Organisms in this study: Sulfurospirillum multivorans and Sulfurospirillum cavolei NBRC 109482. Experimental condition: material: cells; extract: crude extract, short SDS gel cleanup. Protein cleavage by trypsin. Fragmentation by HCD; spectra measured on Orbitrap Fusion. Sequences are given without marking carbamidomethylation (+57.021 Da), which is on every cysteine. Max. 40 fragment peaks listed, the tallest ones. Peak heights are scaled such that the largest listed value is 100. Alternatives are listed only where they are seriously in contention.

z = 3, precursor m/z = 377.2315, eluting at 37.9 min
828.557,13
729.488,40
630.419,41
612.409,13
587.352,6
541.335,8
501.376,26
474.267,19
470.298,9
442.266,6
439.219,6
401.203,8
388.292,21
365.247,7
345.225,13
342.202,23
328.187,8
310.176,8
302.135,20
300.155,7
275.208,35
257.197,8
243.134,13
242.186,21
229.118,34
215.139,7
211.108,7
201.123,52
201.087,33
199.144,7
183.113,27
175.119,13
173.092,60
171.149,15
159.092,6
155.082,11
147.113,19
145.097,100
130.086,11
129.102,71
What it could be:
  TAEVVELLKK (prob. 99%)
Mods: none
Formula: C51H92N12O16
Error: -2.4 ppm
Matched intensity: 88%
Bond coverage: 8 of 9
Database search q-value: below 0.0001
Source protein: Aconitate hydratase B (acnB, A0AA86AM91)
Position in protein: 29-38
Measured neutral mass: 1128.673 Da
Residues whose order the peaks leave open: T1-A2
Matched peaks: y(1)-H2O at 129.102, y(1)-NH3 at 130.086, a(2) at 145.097, y(1) at 147.113, b(2)-H2O at 155.082, internal VV-CO at 171.149, b(2) at 173.092, internal VV at 199.144, internal AE at 201.087, internal EV-CO at 201.123, internal EV-H2O at 211.108, internal EL-CO at 215.139, internal EV at 229.118, internal LK at 242.186, internal EL at 243.134, y(2)-H2O at 257.197, y(2) at 275.208, internal AEV at 300.155, b(3) at 302.135, internal EVV-H2O at 310.176, internal EVV at 328.187, internal VEL at 342.202, y(6)++ at 365.247, y(3) at 388.292, b(4) at 401.203, y(8)-H2O++ at 470.298, y(4) at 501.376, y(5)-H2O at 612.409, y(5) at 630.419, y(6) at 729.488, y(7) at 828.557